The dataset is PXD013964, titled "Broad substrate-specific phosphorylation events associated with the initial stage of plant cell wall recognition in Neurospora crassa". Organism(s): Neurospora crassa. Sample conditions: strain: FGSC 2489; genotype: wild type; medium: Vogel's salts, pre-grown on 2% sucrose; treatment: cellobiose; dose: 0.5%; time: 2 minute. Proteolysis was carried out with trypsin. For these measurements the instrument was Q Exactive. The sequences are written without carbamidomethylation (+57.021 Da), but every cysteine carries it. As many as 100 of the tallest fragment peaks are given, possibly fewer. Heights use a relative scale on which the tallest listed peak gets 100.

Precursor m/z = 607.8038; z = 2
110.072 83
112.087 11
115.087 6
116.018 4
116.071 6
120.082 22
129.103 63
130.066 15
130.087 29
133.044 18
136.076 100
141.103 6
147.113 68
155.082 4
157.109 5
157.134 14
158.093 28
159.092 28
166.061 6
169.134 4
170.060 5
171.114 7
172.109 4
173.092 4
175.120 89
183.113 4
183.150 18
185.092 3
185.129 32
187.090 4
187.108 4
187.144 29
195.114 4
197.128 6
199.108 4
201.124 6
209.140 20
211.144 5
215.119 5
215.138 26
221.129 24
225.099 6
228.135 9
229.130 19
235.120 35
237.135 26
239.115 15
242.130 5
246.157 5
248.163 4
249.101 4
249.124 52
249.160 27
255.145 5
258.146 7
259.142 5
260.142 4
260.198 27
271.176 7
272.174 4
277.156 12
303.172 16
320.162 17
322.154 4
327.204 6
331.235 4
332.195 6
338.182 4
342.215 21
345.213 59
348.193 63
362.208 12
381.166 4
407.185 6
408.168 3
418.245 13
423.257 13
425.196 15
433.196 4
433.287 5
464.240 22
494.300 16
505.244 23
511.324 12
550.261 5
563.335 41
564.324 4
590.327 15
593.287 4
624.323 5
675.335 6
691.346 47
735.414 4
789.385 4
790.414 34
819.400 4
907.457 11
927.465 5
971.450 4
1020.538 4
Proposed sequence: WTHVSVCPTK, 0.99
Mods: only the fixed ones | Elemental formula: C54H83N15O15S | Calculated monoisotopic mass: 1213.5914 Da | Mass error: +1.4 ppm | Bond coverage: 7 of 9 | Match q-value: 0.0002 | Protein match: Mitochondrial protein Fmp25 (NCU02267, V5IMN7) | Species: Neurospora crassa | Neutral mass: 1213.593 Da | Order not shown by the fragments: W1-T2, S5-V6
Assignments: Imm-H at 110.072 | y1-H2O at 129.103 | y1-NH3 at 130.087 | Imm-C(cam) at 133.044 | y1 at 147.113 | Imm-W at 159.092 | y2 at 248.163 | a2 at 260.142 | y3-H2O at 327.204 | internal THV at 338.182 | y3 at 345.213 | b3-H2O at 407.185 | b3 at 425.196 | y8++ at 464.240 | y4 at 505.244 | b5-H2O at 593.287 | y6 at 691.346 | y7 at 790.414 | y8 at 927.465